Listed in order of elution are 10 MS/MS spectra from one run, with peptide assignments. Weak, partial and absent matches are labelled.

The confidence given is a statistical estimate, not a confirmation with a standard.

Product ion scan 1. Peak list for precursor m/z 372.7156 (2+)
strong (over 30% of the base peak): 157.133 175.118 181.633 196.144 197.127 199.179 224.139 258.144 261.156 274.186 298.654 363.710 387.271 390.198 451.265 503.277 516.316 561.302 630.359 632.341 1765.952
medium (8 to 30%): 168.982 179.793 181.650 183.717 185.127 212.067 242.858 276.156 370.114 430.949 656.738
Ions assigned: none
ID: no confident match

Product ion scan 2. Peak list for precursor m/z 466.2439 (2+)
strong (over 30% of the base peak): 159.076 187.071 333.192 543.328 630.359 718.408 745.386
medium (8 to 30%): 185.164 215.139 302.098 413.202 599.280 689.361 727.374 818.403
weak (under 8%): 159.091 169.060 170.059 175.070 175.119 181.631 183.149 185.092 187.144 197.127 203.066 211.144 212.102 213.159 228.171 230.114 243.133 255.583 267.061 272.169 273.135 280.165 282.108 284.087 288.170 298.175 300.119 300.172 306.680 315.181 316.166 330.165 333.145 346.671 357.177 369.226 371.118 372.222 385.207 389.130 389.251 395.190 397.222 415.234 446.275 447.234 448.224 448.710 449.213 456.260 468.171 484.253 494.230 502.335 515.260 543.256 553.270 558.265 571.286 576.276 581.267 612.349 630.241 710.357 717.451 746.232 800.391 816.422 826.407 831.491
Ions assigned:
333.19 y2 +WK
447.23 y3 +N
576.28 y4 +E
689.36 y5 +I
818.40 y6 +E
243.13 b2 +IE
315.18 y2-H2O
316.17 y2-NH3
558.27 y4-H2O
800.39 y6-H2O
215.14 a2
159.09 imm W
ID: IEIENWK
Conf.: 0.80
Close rivals: none
Looks chimeric with: DADSPLWK [z=2] - b2 187.07, b3 302.10, b4 389.13, y3 446.28, y4 543.33, y5 630.36, y6 745.39, y7 816.42

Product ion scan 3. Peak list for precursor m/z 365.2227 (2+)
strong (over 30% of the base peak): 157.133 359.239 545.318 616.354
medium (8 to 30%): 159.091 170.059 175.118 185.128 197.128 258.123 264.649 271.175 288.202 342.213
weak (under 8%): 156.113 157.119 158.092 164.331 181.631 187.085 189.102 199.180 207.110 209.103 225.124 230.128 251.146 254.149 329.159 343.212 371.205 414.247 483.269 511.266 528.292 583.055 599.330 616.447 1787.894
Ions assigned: none
ID: unassigned

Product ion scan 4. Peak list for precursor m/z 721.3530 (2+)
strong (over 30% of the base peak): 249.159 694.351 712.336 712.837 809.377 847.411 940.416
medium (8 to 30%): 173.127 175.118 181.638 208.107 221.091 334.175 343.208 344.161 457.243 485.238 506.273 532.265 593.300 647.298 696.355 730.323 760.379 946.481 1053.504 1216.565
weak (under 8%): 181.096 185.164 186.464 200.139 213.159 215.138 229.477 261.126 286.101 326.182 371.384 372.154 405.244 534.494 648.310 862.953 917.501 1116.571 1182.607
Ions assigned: none
ID: no peptide assigned

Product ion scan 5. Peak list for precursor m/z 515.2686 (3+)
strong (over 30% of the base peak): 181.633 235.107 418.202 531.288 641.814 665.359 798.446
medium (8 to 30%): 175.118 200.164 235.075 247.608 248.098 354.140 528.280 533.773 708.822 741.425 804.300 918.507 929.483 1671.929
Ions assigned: none
ID: no peptide assigned
Some peaks fit a peptide that may have been co-isolated: DFSEHMGPILQDR [z=3] - y1 175.12, y3 418.20, y4 531.29, y6 741.43, y7 798.45, b7 804.30, y8 929.48

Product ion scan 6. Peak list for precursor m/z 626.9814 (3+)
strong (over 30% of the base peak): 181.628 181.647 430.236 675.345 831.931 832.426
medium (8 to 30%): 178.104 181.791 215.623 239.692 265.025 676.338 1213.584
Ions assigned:
430.24 y4
215.62 y4²⁺
831.93 y15²⁺
675.35 y12-H2O²⁺
832.43 y15²⁺ isotope
ID: TDPPTHLEPSFNIPASR
Conf.: 0.60
Close rivals: none

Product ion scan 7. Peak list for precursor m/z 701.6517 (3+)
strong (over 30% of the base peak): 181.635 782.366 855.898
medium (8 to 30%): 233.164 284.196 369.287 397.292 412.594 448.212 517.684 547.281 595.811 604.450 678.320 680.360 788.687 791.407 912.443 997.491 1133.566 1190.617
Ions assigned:
448.21 y4
547.28 y5 +V
678.32 y6 +M
791.41 y7 +L
ID: ASNEDKDSNGFFLMVEGSR
Conf.: 0.60
Close rivals: none

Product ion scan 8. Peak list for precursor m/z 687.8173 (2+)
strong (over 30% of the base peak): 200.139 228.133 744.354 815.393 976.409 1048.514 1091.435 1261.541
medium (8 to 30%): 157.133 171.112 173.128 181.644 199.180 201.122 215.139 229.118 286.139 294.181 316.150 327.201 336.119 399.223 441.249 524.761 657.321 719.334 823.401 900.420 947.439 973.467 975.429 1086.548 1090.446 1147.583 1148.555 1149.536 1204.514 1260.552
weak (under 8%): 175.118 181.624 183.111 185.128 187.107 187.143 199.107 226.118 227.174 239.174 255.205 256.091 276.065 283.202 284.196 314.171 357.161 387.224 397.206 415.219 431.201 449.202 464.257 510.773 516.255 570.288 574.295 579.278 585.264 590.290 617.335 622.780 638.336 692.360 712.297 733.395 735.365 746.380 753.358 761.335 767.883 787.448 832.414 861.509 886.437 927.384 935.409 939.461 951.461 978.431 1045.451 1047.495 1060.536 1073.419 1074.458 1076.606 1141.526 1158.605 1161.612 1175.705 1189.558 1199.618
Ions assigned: none
ID: none found

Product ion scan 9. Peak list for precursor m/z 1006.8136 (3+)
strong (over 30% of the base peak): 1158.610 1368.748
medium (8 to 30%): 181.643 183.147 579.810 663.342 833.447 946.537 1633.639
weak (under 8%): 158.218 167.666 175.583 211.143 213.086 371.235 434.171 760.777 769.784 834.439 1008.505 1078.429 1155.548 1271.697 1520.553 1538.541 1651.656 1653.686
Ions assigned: none
ID: no reliable match

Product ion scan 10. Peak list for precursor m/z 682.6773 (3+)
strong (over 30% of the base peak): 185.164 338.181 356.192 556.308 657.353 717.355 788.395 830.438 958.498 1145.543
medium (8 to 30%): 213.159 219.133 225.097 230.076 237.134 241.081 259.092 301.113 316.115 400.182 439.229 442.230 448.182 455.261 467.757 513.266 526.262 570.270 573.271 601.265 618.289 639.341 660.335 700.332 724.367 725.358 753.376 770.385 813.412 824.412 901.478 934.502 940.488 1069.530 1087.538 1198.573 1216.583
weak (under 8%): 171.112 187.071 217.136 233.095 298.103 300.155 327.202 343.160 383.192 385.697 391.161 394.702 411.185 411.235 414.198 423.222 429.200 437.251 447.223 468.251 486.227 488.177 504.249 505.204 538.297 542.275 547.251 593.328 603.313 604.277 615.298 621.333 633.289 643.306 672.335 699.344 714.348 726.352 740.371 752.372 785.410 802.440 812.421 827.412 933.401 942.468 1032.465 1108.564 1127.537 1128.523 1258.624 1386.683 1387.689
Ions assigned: none
ID: no reliable match
Some peaks fit a peptide that may have been co-isolated: VPANEIEAISSPLMGIFEK [z=3] - y3 423.22, y5 593.33, y6 724.37, b7 753.38, b8 824.41, y8 934.50, y10 1108.56

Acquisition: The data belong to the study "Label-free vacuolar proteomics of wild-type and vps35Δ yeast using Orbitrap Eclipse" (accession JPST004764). Origin (species): Saccharomyces cerevisiae. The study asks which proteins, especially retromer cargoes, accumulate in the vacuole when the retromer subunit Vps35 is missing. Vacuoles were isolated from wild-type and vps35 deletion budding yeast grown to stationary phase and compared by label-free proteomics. Experimental condition: strain: BY4741; material: isolated vacuoles; genotype: vps35 deletion; time: stationary phase. The digesting enzyme was trypsin. Mass spectrometer: Orbitrap Eclipse. Fragmentation method: HCD.